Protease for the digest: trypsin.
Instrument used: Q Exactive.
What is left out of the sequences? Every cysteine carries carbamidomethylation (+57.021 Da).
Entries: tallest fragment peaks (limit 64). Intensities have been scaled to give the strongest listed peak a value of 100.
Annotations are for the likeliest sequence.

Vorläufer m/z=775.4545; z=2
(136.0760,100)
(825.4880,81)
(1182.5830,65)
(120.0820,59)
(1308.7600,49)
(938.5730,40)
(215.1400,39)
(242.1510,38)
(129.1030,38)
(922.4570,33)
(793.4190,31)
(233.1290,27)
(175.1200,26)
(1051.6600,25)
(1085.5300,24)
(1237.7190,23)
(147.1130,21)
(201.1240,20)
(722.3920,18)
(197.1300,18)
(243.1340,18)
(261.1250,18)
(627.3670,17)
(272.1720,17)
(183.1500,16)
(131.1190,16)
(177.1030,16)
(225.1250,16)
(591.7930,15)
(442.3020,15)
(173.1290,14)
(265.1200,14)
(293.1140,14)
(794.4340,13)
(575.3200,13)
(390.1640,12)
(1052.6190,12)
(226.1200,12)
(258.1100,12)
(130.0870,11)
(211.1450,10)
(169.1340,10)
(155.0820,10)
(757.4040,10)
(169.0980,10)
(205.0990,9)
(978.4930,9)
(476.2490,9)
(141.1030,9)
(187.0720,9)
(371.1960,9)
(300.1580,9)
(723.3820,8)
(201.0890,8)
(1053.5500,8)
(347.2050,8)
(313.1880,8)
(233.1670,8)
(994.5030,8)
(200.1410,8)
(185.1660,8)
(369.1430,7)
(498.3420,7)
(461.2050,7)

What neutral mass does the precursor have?
A neutral mass of 1548.894 Da follows from (m/z − 1.00728) × 2.

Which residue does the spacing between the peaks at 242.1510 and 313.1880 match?
The match is alanine (A): gap 71.0370, residue mass 71.0371.

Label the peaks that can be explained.
175.1200: y(1) +R | 272.1720: y(2) +P | 498.3420: y(4) +II | 825.4880: y(7) +PTE | 938.5730: y(8) +L | 1051.6600: y(9) +I | 1237.7190: y(11) +GE | 1308.7600: y(12) +A | 242.1510: b(2) +LQ | 313.1880: b(3) +A | 225.1250: b(2)-NH3 | 258.1100: internal-AGE | 300.1580: internal-GEI | 371.1960: internal-AGEI

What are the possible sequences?
LQAGEILPTEIIPR, near certain, 99%

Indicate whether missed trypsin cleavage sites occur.
None.

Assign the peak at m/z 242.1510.
The peak at m/z 242.1510 is b(2): the first 2 residues (LQ), charge 1+.

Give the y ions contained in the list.
y1, y2, y4, y7, y8, y9, y11 and y12.

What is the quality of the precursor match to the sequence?
The deviation from the calculated m/z of 775.4510 is +4.5 ppm.